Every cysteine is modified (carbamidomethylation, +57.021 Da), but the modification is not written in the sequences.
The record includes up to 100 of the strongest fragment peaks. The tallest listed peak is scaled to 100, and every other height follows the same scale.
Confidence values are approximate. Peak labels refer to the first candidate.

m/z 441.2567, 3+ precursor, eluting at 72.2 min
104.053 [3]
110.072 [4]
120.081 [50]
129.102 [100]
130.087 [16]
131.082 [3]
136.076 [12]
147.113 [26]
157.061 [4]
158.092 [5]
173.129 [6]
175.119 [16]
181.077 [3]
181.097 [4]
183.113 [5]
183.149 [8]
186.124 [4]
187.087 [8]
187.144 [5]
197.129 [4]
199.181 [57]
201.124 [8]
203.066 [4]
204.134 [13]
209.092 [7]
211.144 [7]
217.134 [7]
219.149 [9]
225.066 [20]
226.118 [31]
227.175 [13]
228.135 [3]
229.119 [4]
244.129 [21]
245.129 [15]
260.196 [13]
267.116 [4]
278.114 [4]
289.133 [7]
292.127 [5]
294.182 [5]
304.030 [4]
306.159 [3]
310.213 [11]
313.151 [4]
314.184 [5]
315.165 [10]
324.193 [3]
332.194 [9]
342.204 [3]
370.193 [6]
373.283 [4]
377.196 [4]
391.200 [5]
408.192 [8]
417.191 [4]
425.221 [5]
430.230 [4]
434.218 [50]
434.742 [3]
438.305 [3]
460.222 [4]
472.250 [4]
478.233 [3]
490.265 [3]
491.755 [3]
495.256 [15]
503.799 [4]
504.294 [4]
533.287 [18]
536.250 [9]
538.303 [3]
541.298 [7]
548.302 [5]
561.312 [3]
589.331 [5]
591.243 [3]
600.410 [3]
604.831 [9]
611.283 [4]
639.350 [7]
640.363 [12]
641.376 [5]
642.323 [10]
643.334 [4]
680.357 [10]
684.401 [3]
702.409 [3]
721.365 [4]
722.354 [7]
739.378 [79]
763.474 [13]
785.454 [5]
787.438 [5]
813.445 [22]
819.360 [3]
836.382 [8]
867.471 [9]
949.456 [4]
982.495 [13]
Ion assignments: 147.113 is y1 +K; 204.134 is y2 +G; 332.194 is y3 +Q; 495.256 is y4 +Y; 642.323 is y5 +F; 739.378 is y6 +P; 370.193 is y6^2; 867.471 is y7 +K; 982.495 is y8 +D; 491.755 is y8^2; 548.302 is y9^2 +L; 604.831 is y10^2 +L; 227.175 is b2 +IL; 129.102 is y1-18; 130.087 is y1-17; 186.124 is y2-18; 314.184 is y3-18; 315.165 is y3-17; 478.233 is y4-17; 313.151 is y5-17^2; 722.354 is y6-17; 199.181 is a2; 342.204 is int LLD; 408.192 is int PFY; 536.250 is int PFYQ; 120.081 is F immonium; 136.076 is Y immonium
Call: ILLDKPFYQGK - very strong, 99%
Calculated monoisotopic mass: 1320.7442 Da | Intensity explained: 49% | Backbone bonds with an ion: 10 of 10 | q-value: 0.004 | Organism: Helicobacter cinaedi | Peptide ends: one end was not made by the enzyme

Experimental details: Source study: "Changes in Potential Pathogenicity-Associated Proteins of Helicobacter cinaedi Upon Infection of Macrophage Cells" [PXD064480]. Sample origin: Helicobacter cinaedi CCUG 18818 = ATCC BAA-847. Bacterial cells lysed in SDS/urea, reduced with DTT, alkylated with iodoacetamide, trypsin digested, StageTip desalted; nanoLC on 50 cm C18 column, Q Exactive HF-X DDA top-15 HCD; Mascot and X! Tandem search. Sample details: strain: ATCC BAA-847. Digestion protease: trypsin.